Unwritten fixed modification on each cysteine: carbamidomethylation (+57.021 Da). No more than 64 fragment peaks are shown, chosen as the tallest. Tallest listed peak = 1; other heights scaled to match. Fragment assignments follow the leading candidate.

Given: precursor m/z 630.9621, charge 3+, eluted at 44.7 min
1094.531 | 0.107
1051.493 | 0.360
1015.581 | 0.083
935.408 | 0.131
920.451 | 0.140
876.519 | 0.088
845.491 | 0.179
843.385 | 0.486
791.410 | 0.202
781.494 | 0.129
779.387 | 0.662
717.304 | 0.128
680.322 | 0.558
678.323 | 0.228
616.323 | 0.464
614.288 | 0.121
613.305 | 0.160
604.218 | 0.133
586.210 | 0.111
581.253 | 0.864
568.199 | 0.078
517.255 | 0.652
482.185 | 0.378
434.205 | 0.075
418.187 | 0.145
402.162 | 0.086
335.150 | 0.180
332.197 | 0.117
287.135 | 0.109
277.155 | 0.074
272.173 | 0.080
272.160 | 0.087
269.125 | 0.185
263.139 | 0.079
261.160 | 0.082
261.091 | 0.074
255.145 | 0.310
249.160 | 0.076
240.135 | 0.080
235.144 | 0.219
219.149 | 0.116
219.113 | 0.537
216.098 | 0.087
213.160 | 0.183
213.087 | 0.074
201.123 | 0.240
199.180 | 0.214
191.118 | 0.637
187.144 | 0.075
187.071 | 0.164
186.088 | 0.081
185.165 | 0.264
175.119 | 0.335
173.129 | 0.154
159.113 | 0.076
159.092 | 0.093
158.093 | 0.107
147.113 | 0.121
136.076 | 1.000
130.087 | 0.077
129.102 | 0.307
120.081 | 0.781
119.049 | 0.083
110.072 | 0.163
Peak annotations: y1 at 175.119, y2 at 335.150, y3 at 482.185, y4 at 581.253, y5 at 680.322, y6 at 843.385, b2 at 219.113, b3 at 332.197, b10 at 935.408, y1-NH3 at 158.093, y3-CH4SO at 418.187, y4-CH4SO at 517.255, y5-CH4SO at 616.323, y6-CH4SO at 779.387, y9-CH4SO at 1094.531, a2 at 191.118, int IS-CO at 173.129, int GAG at 186.088, int GE at 187.071, int IS at 201.123, int SGA at 216.098, int YV-CO at 235.144, int IY-CO at 249.160, int FI at 261.160, int YV at 263.139, int IY at 277.155, imm(F) at 120.081, imm(Y) at 136.076
Sequence: AFISGAGESDIYVVM[Oxidation]CR, firm
Modifications: oxidation on M15 | Monoisotopic mass: 1889.8652 Da | Backbone bonds with an ion: 9 of 16 | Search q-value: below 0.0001 | Protein: Isobutyryl-CoA dehydrogenase, mitochondrial (ACAD8, Q9UKU7) | Protein positions: 190-206 | Taxon: Homo sapiens | Neutral mass: 1889.864 Da | Residues the ladder does not order: A1-F2, S4-D10

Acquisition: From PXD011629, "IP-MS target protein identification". Sample details: material: SDS-PAGE gel band of immunoprecipitate; treatment: immunoprecipitation with monoclonal antibody; extract: antibody pull-down, in-gel digest. Digestion protease: trypsin. These are HCD spectra.